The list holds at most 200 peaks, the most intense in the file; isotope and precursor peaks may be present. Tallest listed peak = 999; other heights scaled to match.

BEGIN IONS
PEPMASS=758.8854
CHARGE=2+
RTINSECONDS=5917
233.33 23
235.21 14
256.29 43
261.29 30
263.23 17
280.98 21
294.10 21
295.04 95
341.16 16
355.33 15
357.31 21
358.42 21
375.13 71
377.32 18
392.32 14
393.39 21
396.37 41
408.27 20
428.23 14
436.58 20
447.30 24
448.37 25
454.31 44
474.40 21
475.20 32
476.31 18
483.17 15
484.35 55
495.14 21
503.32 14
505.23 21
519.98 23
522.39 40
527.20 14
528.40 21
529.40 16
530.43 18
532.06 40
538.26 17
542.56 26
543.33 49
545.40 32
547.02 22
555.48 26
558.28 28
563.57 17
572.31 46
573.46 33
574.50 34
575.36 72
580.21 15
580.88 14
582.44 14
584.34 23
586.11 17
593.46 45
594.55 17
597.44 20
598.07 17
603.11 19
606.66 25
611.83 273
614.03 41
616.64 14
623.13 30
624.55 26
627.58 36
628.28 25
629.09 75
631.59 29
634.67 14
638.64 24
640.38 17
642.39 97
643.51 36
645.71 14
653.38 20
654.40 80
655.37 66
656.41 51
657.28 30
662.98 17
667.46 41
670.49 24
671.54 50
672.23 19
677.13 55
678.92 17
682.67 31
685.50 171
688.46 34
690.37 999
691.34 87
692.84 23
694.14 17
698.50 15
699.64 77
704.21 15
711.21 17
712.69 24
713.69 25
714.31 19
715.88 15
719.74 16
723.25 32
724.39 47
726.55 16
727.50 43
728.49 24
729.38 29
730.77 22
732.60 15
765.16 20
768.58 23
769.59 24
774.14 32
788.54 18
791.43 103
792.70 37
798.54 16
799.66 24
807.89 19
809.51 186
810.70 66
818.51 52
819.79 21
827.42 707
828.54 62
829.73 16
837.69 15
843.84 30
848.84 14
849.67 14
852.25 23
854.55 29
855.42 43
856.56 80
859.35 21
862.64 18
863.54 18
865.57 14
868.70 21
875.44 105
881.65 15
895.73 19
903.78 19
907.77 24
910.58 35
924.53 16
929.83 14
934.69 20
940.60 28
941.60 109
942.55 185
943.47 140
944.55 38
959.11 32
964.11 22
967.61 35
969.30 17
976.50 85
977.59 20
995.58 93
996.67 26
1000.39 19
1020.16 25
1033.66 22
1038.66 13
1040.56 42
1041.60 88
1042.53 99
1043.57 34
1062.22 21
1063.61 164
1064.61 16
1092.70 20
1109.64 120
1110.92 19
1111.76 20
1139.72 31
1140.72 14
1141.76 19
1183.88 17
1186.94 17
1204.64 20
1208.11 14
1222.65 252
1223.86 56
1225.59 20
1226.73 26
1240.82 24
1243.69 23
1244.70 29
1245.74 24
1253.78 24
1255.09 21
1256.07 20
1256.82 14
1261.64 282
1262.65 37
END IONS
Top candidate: ALAPTSTGQPANLFE (high, 99%)
PTMs: none | Elemental formula: C67H105N17O23 | Calculated monoisotopic mass: 1515.7569 Da | Precursor mass error: -0.4 ppm | Explained intensity: 41% | Cleavages seen: 9 of 14 | Precursor neutral mass: 1515.756 Da | Stretches of unproven order: A1-A3, P4-T5, P10-A11, F14-E15
Matched peaks: y2 (295.04), y6 (690.37), y7 (818.51), y8 (875.44), y9 (976.50), y10 (1063.61), y12 (1261.64), b3 (256.29), b5 (454.31), b7 (642.39), b9 (827.42), b11 (995.58), b12 (1109.64), b13 (1222.65), y4-17 (505.23), y5-18 (575.36), b9-18 (809.51), b7 iso1 (643.51), y6 iso1 (691.34), b9-18 iso1 (810.70), b9 iso1 (828.54), b11 iso1 (996.67), y10 iso1 (1064.61), y12 iso1 (1262.65)

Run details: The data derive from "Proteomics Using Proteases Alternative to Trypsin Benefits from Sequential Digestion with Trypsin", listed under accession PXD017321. The material is from Schizosaccharomyces pombe OY26. Sample details: strain: oy26; material: whole cell lysate; extract: in-gel digest with GluC. Cleaved with Glu-C. The mass spectrometer used was LTQ Orbitrap Elite, with CID as the fragmentation method. The fragment scans are low resolution (about ±0.5 m/z).